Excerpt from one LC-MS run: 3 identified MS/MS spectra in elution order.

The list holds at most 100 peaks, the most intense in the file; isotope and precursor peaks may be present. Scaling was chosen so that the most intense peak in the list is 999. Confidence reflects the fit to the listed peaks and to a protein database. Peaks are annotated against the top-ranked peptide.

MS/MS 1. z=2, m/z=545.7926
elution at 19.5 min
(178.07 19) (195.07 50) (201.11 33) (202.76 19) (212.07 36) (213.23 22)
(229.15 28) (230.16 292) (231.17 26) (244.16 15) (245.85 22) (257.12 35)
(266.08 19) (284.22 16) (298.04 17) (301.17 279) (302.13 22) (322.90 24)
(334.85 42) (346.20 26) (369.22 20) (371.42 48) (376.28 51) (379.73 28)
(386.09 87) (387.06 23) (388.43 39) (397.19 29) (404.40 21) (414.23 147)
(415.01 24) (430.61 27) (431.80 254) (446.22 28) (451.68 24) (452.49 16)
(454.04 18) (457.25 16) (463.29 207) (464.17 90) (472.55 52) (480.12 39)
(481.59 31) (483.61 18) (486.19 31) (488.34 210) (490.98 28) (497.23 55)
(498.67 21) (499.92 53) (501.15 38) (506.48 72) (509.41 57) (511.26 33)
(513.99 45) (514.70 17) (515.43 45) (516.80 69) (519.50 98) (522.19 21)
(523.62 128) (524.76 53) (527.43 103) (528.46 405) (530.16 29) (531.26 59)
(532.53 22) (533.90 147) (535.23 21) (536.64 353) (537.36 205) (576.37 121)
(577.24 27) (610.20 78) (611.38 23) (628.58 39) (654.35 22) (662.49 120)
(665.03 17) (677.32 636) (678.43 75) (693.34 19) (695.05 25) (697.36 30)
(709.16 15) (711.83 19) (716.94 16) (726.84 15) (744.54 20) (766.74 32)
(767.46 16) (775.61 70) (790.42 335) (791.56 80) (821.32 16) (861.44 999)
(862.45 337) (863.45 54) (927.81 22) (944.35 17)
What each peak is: 861.44 is y8, 677.32 is y6, 536.64 is prec-H2O(2+), 862.45 is y8 isotope, 790.42 is y7, 230.16 is b2, 301.17 is b3, 463.29 is y4, 414.23 is b4, 576.37 is y5, 791.56 is y7 isotope, 678.43 is y6 isotope, 497.23 is b5-H2O, 376.28 is y3, 515.43 is b5, 212.07 is b2-H2O, 697.36 is b7-H2O, 397.19 is b4-NH3, 446.22 is y4-NH3, 577.24 is y5 isotope
Sequence: TQAITISNDK
Estimated confidence: very high, 99%
Chemical formula: C45H79N13O18; Bonds covered: 6 of 9; Stretches of unproven order: T1-Q2, N8-K10

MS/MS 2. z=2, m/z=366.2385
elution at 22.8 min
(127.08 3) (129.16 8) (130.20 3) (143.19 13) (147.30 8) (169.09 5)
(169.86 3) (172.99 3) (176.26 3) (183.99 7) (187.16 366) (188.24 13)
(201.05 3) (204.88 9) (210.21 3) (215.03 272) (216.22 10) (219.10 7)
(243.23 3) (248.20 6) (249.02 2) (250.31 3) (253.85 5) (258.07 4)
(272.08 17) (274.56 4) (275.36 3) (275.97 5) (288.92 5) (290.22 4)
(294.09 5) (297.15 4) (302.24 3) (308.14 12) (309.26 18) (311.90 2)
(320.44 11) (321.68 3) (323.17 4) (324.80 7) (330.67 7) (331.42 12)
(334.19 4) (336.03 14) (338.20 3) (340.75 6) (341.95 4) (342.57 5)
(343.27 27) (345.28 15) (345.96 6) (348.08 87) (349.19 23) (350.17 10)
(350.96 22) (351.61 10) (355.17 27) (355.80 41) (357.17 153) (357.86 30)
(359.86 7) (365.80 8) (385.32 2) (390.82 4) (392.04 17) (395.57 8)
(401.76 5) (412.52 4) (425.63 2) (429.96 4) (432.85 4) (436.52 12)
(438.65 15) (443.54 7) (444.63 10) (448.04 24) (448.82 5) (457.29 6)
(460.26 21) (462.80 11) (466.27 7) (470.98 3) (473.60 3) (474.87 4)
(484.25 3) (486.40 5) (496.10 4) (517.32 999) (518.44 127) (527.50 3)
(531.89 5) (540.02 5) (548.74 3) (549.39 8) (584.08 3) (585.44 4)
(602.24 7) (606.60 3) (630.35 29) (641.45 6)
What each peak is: 517.32 is y5, 187.16 is a2, 215.03 is b2, 357.17 is prec-H2O(2+), 518.44 is y5 isotope, 630.35 is y6, 460.26 is y4
Sequence: TLGVLTK
Estimated confidence: high, 85%
Chemical formula: C33H62N8O10; Bonds covered: 3 of 6; Stretches of unproven order: V4-K7

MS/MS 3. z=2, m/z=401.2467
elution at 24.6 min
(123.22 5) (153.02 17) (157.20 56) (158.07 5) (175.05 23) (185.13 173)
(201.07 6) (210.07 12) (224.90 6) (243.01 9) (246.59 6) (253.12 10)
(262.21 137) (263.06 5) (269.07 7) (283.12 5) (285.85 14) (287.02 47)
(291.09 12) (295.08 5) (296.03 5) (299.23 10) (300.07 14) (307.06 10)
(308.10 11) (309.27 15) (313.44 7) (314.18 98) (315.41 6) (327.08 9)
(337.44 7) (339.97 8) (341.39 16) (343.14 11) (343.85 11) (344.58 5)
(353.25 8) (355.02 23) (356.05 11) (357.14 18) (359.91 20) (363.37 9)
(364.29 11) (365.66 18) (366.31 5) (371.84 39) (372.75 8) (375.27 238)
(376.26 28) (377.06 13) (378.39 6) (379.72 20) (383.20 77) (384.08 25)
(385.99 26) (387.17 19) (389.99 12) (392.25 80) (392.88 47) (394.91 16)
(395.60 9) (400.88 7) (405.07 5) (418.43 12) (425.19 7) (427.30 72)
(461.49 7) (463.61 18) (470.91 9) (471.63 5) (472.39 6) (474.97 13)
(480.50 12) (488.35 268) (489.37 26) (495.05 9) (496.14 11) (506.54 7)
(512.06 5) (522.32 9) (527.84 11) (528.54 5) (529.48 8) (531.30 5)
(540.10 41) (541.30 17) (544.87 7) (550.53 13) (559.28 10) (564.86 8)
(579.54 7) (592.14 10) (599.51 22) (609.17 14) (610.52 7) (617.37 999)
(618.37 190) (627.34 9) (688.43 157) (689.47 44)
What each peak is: 617.37 is y5, 488.35 is y4, 375.27 is y3, 618.37 is y5 isotope, 185.13 is b2, 688.43 is y6, 262.21 is y2, 314.18 is b3, 392.25 is prec-H2O(2+), 427.30 is b4, 689.47 is y6 isotope, 376.26 is y3 isotope, 489.37 is y4 isotope, 175.05 is y1
Sequence: IAELLSR
Estimated confidence: very high, 99%
Chemical formula: C35H64N10O11; Bonds covered: 6 of 6; Stretches of unproven order: none

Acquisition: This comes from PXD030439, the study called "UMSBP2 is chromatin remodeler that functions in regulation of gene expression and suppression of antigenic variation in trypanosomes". In terms of species, the sample is from Trypanosoma brucei. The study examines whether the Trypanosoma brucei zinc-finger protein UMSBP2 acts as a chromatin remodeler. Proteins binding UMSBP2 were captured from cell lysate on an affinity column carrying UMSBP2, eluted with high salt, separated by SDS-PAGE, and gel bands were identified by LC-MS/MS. Sample conditions: material: cell lysate; treatment: affinity pull-down with TbUMSBP2 bait; extract: high-salt eluate, SDS-PAGE gel band, tryptic digest. Enzyme used for proteolysis: trypsin. Instrument used: LTQ Orbitrap. Fragmentation used: CID. Low-resolution MS/MS; allow 0.5 m/z on fragment masses.